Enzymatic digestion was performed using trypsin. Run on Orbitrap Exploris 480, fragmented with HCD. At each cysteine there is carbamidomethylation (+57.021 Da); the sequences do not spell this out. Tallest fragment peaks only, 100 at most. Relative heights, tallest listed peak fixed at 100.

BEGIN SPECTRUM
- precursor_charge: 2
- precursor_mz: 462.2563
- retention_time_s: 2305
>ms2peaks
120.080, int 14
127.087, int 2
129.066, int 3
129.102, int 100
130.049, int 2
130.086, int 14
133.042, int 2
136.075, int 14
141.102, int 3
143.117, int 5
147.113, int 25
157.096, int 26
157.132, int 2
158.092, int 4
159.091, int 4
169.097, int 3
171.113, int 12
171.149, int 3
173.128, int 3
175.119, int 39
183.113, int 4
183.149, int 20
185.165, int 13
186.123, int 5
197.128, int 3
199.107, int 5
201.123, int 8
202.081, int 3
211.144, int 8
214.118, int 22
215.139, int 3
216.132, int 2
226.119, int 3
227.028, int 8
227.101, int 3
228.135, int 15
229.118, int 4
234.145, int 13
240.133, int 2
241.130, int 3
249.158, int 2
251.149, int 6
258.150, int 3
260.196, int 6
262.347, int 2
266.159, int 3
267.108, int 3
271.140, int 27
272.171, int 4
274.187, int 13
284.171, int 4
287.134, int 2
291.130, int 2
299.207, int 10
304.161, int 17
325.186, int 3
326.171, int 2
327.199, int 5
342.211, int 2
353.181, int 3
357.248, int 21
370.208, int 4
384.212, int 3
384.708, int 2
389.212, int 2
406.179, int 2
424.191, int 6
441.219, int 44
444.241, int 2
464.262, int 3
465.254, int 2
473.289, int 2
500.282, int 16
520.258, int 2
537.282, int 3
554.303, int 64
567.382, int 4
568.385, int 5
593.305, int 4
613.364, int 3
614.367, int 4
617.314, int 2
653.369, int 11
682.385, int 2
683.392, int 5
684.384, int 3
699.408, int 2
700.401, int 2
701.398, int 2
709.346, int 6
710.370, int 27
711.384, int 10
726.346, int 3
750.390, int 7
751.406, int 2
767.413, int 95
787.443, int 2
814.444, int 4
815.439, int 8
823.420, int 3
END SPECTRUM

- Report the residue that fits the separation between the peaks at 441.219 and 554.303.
  That is a gap of 113.084, so it matches leucine or isoleucine (L/I) (residue mass 113.084).

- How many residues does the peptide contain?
  Its length is 8 residues.

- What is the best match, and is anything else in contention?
  (carb)-LGGVLHER
How sure: 90%
Lower-ranked matches: none

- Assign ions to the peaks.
  a1 (129.102) | y7 (767.413) | y4 (554.303) | y3 (441.219) | y1 (175.119) | b3 (271.140) | b1 (157.096) | b2 (214.118) | y2 (304.161) | y5 (653.369) | y7-NH3 (750.390) | y3-NH3 (424.191) | int. LH (251.149) | a2 (186.123) | b4 (370.208) | y1-NH3 (158.092) | y7^2 (384.212) | int. HE (267.108) | y4-NH3 (537.282) | a4 (342.211) | y2-NH3 (287.134)

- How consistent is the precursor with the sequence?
  The calculated m/z equals 462.2565; accordingly, the error equals -0.5 ppm.

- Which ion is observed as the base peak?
  The peak at m/z 129.102 is a1: the first residue (L), charge 1+, minus CO.